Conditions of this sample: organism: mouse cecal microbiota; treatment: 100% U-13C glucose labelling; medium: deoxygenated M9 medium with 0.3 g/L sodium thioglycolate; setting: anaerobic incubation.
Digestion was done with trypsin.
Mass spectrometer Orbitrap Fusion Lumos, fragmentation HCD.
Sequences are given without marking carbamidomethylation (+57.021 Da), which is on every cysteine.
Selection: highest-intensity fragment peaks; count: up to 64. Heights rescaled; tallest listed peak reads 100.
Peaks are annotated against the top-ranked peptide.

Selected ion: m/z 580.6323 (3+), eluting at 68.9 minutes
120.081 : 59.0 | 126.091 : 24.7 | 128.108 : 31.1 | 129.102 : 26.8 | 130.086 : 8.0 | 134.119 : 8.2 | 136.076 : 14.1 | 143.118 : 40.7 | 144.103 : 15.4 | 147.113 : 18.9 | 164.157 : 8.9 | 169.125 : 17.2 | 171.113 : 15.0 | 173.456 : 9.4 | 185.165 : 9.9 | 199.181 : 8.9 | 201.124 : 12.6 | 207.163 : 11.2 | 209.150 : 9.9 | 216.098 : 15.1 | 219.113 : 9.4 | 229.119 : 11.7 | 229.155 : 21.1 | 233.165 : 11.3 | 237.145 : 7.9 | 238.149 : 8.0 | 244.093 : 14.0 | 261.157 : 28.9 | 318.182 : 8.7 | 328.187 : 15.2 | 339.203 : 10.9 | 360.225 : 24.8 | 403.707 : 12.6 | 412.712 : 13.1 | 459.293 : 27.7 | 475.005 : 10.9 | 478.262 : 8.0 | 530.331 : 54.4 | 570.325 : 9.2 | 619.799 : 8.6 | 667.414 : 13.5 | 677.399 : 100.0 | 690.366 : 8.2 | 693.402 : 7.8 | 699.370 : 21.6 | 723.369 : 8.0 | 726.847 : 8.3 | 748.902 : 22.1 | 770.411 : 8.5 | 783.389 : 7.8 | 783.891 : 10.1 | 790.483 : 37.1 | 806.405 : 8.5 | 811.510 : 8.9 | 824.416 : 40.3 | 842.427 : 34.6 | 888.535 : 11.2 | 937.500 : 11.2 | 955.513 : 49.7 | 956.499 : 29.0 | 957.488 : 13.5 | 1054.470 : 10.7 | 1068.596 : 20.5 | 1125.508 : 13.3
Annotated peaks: 129.102 y1-H2O; 130.086 y1-NH3; 147.113 y1; 201.124 y4-NH3²⁺; 216.098 a2; 244.093 b2; 478.262 y9²⁺; 570.325 y11²⁺; 690.366 y13-H2O²⁺; 699.370 y13²⁺; 748.902 y14²⁺; 955.513 y9; 1068.596 y10
Best candidate: NEVEEAIAHVETLTGK - 0.90
Mods: none
Chemical formula: C74H122N20O28
Share of listed intensity explained: 20%